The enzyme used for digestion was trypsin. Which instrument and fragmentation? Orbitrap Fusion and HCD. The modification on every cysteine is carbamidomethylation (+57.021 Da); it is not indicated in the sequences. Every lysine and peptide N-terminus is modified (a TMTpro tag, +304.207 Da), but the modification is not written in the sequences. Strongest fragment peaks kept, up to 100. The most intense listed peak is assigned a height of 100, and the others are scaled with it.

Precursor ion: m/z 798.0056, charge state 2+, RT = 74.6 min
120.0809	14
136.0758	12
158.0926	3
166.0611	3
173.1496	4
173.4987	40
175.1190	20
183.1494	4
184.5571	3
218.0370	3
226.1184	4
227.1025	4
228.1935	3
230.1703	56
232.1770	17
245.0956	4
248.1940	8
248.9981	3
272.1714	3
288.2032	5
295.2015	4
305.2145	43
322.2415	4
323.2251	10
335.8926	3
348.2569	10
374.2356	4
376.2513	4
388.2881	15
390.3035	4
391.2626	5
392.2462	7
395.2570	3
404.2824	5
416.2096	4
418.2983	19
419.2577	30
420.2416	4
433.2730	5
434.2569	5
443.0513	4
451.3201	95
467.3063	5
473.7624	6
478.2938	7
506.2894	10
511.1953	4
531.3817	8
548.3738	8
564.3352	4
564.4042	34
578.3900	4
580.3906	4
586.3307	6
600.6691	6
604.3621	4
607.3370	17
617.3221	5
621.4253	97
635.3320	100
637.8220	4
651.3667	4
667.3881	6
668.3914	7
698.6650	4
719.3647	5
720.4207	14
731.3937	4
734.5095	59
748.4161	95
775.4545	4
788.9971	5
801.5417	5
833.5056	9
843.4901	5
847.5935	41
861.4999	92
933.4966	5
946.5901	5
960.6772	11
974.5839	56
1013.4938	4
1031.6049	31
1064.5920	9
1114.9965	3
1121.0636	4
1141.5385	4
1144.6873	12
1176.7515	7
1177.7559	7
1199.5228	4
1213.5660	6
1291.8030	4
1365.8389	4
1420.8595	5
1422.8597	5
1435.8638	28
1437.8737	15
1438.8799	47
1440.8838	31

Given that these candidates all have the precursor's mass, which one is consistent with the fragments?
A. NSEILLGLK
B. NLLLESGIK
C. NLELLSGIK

Option A: NSEILLGLK. The b and y ions that match come to 15 for A, 8 for B and 8 for C.

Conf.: very strong
Peaks accounted for:
451.3201: y1
564.4042: y2
621.4253: y3
734.5095: y4
847.5935: y5
960.6772: y6
1176.7515: y8
419.2577: b1
506.2894: b2
635.3320: b3
748.4161: b4
861.4999: b5
974.5839: b6
1031.6049: b7
1144.6873: b8
617.3221: b3-18
731.3937: b4-17
843.4901: b5-18
391.2626: a1
478.2938: a2
607.3370: a3
720.4207: a4
833.5056: a5
946.5901: a6
788.9971: precursor-18^2
305.2145: intact tag
1177.7559: y8 M+1